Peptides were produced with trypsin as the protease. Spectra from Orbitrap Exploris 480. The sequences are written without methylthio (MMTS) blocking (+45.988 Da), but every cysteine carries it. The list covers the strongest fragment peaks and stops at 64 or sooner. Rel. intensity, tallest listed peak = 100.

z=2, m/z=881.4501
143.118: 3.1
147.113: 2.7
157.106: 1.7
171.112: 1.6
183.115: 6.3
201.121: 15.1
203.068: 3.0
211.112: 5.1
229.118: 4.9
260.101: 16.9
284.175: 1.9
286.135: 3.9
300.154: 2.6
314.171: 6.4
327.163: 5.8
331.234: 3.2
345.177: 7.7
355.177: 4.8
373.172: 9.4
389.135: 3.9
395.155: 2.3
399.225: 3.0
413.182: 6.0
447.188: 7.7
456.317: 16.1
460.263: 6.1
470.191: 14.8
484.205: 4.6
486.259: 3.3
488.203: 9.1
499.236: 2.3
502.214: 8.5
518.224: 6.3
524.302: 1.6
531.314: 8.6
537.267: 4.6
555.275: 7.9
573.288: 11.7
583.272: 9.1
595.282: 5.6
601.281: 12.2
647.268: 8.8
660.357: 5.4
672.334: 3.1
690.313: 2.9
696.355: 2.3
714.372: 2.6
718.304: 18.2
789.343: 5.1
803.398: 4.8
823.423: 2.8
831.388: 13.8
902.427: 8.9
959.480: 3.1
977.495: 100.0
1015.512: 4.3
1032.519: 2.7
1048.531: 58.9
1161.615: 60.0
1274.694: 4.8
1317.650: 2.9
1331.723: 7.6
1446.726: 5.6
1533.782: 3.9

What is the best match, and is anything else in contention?
EVSDGIIAPGYEAEALK
Confidence in the match: 0.99

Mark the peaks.
143.12 -> internal GI-CO, 147.11 -> y1, 171.11 -> internal GI, 201.12 -> a2, 203.07 -> internal SD, 229.12 -> b2, 314.17 -> internal EAL, 331.23 -> y3, 373.17 -> internal SDGI, 399.23 -> internal DGII, 447.19 -> internal PGYE, 470.19 -> b5-H2O, 488.20 -> b5, 518.22 -> internal PGYEA, 531.31 -> y5, 573.29 -> a6, 583.27 -> b6-H2O, 601.28 -> b6, 647.27 -> internal PGYEAE, 660.36 -> y6, 696.36 -> b7-H2O, 714.37 -> b7, 823.42 -> y7, 959.48 -> y9-H2O, 977.50 -> y9, 1048.53 -> y10, 1161.62 -> y11, 1274.69 -> y12, 1331.72 -> y13, 1533.78 -> y15

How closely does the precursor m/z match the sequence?
The error is +1.4 ppm relative to the theoretical m/z of 881.4489.